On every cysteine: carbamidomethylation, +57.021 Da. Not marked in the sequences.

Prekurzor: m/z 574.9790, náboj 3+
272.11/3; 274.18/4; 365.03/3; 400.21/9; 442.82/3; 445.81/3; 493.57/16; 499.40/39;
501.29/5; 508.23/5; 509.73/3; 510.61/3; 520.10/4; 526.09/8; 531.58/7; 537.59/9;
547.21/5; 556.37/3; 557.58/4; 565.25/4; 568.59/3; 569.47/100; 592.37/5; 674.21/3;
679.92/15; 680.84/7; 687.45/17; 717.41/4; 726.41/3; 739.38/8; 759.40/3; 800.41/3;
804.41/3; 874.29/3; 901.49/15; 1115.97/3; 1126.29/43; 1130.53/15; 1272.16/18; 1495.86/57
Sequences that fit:
1) INHSTAVVTLGETKPR, 0.99
Elemental formula: C74H127N23O24; Monoisotopic mass: 1721.9424 Da; Share of listed intensity explained: 46%; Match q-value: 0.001; Species: Desulfonema magnum; Observed mass: 1721.915 Da; Residues the ladder does not order: S4-V8, P15-R16
Ion assignments: 272.11: y2, 400.21: y3, 493.57: y14-H2O^3 or y14-NH3^3, 499.40: y14^3, 501.29: y4, 509.73: b10-H2O^2, 537.59: y15^3, 547.21: b11^2, 679.92: y13^2, 687.45: y6, 717.41: b14-H2O^2, 726.41: b14^2, 739.38: y14-H2O^2, 800.41: y7, 804.41: b8-H2O, 901.49: y8, 1495.86: y14

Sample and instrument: Derived from Desulfonema magnum str. Montpellier. Experimental condition: material: cells; medium: phenylacetate; extract: whole-cell lysate, in-solution tryptic digest (shotgun). Proteins were subjected to digestion with trypsin. What were the spectra measured on? Bruker Daltonics amaZon series. Fragment m/z values are accurate only to about 0.5.